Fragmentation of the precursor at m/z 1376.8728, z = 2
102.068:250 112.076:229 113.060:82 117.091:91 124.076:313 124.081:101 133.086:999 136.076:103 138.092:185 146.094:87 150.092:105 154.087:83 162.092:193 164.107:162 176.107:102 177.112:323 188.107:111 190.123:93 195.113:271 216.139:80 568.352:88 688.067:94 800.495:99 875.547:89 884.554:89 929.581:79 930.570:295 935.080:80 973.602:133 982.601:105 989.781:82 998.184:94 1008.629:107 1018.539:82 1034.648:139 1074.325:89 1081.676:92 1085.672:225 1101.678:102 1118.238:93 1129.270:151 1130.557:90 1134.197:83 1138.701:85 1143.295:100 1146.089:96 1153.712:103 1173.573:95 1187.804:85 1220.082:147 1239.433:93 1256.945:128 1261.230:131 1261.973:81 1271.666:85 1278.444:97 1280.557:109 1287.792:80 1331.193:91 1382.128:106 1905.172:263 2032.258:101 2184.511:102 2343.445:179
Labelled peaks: nothing assigned
Best hit: unidentified

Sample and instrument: Sample organism: Homo sapiens. Recorded for this sample: strain: iPSC line with NKX2-1 GFP and SFTPC tdTomato reporters; material: iPSC-derived alveolar epithelial type 2 cells; genotype: doxycycline-inducible KRAS G12D in AAVS1; extract: phosphopeptide enrichment; tmt mix: doxycycline vs vehicle. The proteins underwent trypsin digestion. Source instrument: Q Exactive HF-X. These are deconvoluted peaks, so an ion of higher charge, the precursor included, can appear at its 1+ m/z.